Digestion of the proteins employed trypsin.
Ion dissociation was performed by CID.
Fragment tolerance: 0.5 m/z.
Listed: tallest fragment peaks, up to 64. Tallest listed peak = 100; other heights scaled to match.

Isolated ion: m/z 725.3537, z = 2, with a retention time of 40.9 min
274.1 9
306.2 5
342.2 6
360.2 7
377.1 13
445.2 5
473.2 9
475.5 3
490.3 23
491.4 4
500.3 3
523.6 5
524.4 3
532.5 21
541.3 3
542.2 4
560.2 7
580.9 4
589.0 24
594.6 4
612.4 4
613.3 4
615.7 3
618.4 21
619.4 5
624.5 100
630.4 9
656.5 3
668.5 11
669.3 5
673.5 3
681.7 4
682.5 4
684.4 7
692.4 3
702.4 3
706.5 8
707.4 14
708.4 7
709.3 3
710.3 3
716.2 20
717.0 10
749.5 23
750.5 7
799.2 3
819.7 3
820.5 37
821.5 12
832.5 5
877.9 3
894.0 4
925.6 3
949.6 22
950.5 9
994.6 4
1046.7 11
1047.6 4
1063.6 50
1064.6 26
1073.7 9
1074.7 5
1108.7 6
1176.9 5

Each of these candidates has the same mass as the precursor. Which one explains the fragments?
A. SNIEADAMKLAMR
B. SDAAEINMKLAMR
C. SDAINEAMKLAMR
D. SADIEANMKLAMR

C (SDAINEAMKLAMR). A count of matched b and y ions gives 11 for A, 12 for B, 18 for C and 13 for D.

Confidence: 0.90
Peaks accounted for: {"y2": 306.2, "y3": 377.1, "y4": 490.3, "y5": 618.4, "y6": 749.5, "y7": 820.5, "y8": 949.6, "y8(2+)": 475.5, "y9": 1063.6, "y9(2+)": 532.5, "y10(2+)": 589.0, "y11(2+)": 624.5, "b3": 274.1, "b6": 630.4, "b8": 832.5, "b10": 1073.7, "y3-NH3": 360.2, "y9-NH3": 1046.7, "b6-H2O": 612.4, "b7-NH3": 684.4, "parent-H2O(2+)": 716.2, "y4 13C": 491.4, "y5 13C": 619.4, "y6 13C": 750.5, "y7 13C": 821.5, "y8 13C": 950.5, "y9-NH3 13C": 1047.6, "y9 13C": 1064.6, "b10 13C": 1074.7}